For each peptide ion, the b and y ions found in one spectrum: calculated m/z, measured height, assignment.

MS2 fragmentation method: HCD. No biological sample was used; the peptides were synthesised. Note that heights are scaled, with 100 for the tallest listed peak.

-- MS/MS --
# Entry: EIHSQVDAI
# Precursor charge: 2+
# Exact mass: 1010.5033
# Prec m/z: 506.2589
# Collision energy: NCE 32
132.102 <100.0> [y1] / 203.139 <33.0> [y2] / 380.193 <30.0> [b3] / 467.225 <15.0> [b4] / 595.283 <34.0> [b5] / 694.352 <17.0> [b6] / 809.379 <66.0> [b7] / 880.416 <30.0> [b8]

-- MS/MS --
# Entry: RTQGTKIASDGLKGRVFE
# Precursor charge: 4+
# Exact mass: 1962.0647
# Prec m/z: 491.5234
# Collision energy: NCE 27
453.264 <100.0> [y8 2+] / 529.783 <66.7> [b10 2+] / 544.284 <33.3> [b5] / 589.812 <50.0> [y11 2+] / 607.320 <33.3> [y5] / 646.354 <50.0> [y12 2+]

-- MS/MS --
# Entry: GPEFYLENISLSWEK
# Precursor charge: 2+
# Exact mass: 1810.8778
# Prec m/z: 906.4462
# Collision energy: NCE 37
147.113 <19.0> [y1] / 155.081 <94.0> [b2] / 276.155 <22.0> [y2] / 284.124 <100.0> [b3] / 431.193 <16.0> [b4] / 462.235 <32.0> [y3] / 549.267 <70.0> [y4] / 594.256 <3.0> [b5] /
662.351 <19.0> [y5] / 749.383 <42.0> [y6] / 862.467 <14.0> [y7] / 976.510 <16.0> [y8] / 1105.552 <20.0> [y9] / 1218.636 <21.0> [y10] / 1381.700 <10.0> [y11]

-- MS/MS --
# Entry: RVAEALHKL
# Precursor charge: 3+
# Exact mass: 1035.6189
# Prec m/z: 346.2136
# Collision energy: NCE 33
132.102 <2.0> [y1] / 199.132 <7.0> [y3 2+] / 255.674 <4.0> [y4 2+] / 256.177 <43.0> [b2] / 260.197 <36.0> [y2] / 291.192 <2.0> [y5 2+] / 327.214 <84.0> [b3] / 389.222 <2.0> [b7 2+] /
397.256 <41.0> [y3] / 453.269 <3.0> [b8 2+] / 456.257 <100.0> [b4] / 510.340 <5.0> [y4] / 527.294 <40.0> [b5] / 581.377 <4.0> [y5] / 640.378 <14.0> [b6] / 777.437 <2.0> [b7]

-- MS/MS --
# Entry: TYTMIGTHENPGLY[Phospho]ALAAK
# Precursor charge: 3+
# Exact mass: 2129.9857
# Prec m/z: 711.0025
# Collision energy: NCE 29
147.113 <9.0> [y1] / 218.150 <13.0> [y2] / 265.118 <35.0> [b2] / 289.187 <13.0> [y3] / 366.166 <18.0> [b3] / 402.271 <3.0> [y4] / 492.252 <31.0> [y9 2+] / 682.324 <12.0> [y12 2+] /
716.338 <9.0> [y6] / 732.848 <7.0> [y13 2+] / 761.359 <32.0> [y14 2+] / 768.360 <9.0> [b7] / 817.901 <33.0> [y15 2+] / 829.422 <3.0> [y7] / 883.421 <24.0> [y16 2+] / 886.443 <10.0> [y8] /
933.945 <100.0> [y17 2+] / 983.496 <33.0> [y9] / 1097.539 <9.0> [y10] / 1148.504 <7.0> [b10]

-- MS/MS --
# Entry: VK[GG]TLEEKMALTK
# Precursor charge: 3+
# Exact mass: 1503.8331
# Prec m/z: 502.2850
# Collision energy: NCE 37
147.113 <100.0> [y1] / 248.160 <68.0> [y2] / 342.214 <15.0> [b2] / 361.245 <19.0> [y3] / 410.733 <6.0> [y7 2+] / 432.282 <38.0> [y4] / 443.261 <19.0> [b3] / 531.797 <11.0> [y9 2+] /
563.322 <66.0> [y5] / 582.321 <31.0> [y10 2+] / 685.388 <5.0> [b5] / 691.417 <23.0> [y6] / 703.390 <12.0> [y11 2+] / 814.430 <9.0> [b6] / 820.460 <21.0> [y7] / 949.502 <33.0> [y8] /
1062.586 <12.0> [y9] / 1163.634 <13.0> [y10]

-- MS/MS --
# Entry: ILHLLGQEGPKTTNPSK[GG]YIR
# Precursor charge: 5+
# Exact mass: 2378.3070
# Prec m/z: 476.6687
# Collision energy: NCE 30
175.119 <25.0> [y1] / 227.175 <7.0> [b2] / 288.203 <22.0> [y2] / 347.206 <5.0> [y4 2+] / 364.234 <64.0> [b3] / 388.245 <4.0> [b7 2+] / 439.248 <100.0> [y6 2+] / 451.266 <88.0> [y3] /
452.766 <4.0> [b8 2+] / 477.318 <24.0> [b4] / 492.604 <4.0> [y12 3+] / 590.402 <12.0> [b5] / 597.317 <14.0> [y9 2+] / 644.375 <7.0> [b12 2+] / 647.424 <8.0> [b6] / 693.404 <94.0> [y4] /
694.898 <12.0> [b13 2+] / 709.891 <8.0> [y11 2+] / 738.402 <12.0> [y12 2+] / 751.920 <9.0> [b14 2+] / 775.482 <5.0> [b7] / 780.436 <34.0> [y5] / 802.923 <8.0> [y13 2+] / 877.489 <23.0> [y6] /
895.463 <18.0> [y15 2+] / 904.525 <5.0> [b8] / 952.005 <6.0> [y16 2+] / 961.547 <4.0> [b9]

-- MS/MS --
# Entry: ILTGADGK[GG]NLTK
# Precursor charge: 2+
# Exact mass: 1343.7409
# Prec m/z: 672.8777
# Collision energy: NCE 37
147.113 <39.0> [y1] / 227.175 <84.0> [b2] / 248.160 <42.0> [y2] / 361.245 <10.0> [y3] / 475.287 <47.0> [y4] / 480.759 <7.0> [y8 2+] / 509.270 <7.0> [y9 2+] / 559.794 <16.0> [y10 2+] /
717.425 <21.0> [y5] / 774.447 <73.0> [y6] / 889.474 <60.0> [y7] / 960.511 <32.0> [y8] / 1017.532 <71.0> [y9] / 1118.580 <100.0> [y10] / 1231.664 <15.0> [y11]

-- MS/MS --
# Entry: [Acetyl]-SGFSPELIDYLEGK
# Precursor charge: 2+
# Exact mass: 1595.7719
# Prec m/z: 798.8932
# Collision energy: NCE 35
147.113 <13.0> [y1] / 187.071 <5.0> [b2] / 204.134 <69.0> [y2] / 333.177 <50.0> [y3] / 334.140 <80.0> [b3] / 421.172 <53.0> [b4] / 446.261 <41.0> [y4] / 518.225 <3.0> [b5] /
588.811 <35.0> [y10 2+] / 609.324 <63.0> [y5] / 632.327 <4.0> [y11 2+] / 647.267 <9.0> [b6] / 724.351 <82.0> [y6] / 760.351 <5.0> [b7] / 837.435 <60.0> [y7] / 950.519 <68.0> [y8] /
1079.562 <27.0> [y9] / 1176.615 <100.0> [y10] / 1263.647 <33.0> [y11]